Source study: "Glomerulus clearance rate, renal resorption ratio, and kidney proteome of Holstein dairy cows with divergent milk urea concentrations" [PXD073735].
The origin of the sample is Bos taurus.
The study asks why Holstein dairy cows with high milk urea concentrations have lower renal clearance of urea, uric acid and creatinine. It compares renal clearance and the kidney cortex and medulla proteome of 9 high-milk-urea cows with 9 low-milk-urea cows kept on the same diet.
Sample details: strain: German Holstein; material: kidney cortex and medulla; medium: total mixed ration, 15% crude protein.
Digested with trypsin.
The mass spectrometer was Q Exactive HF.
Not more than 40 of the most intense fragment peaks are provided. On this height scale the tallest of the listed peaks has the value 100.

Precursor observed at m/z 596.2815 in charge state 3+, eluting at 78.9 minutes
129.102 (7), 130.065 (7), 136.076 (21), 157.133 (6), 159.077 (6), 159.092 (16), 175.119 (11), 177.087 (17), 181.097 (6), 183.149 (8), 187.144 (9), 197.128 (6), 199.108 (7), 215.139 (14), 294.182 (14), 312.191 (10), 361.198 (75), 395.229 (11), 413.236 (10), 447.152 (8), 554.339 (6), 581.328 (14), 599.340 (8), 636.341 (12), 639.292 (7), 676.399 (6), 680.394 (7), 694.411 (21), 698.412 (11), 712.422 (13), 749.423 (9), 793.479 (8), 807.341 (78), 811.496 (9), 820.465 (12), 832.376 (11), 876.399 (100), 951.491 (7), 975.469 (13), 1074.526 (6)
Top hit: YC[Propionamide]NTWPMAISMLASK - 90%
Mods: propionamide on C2 | Calculated monoisotopic mass: 1785.8252 Da | Precursor mass error: -1.4 ppm | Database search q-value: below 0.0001 | From protein: Sorbitol dehydrogenase (SORD, Q58D31) | Stretches of unproven order: Y1-P6, S10-K15
What each peak is:
129.102 7 y1-H2O
130.065 7 ?
136.076 21 Imm-Y
157.133 6 ?
159.077 6 ?
159.092 16 Imm-W
175.119 11 ?
177.087 17 ?
181.097 6 ?
183.149 8 ?
187.144 9 ?
197.128 6 ?
199.108 7 ?
215.139 14 ?
294.182 14 ?
312.191 10 ?
361.198 75 ?
395.229 11 ?
413.236 10 ?
447.152 8 ?
554.339 6 ?
581.328 14 ?
599.340 8 ?
636.341 12 y6
639.292 7 ?
676.399 6 ?
680.394 7 ?
694.411 21 ?
698.412 11 ?
712.422 13 ?
749.423 9 y7
793.479 8 ?
807.341 78 ?
811.496 9 ?
820.465 12 y8
832.376 11 ?
876.399 100 ?
951.491 7 y9
975.469 13 ?
1074.526 6 ?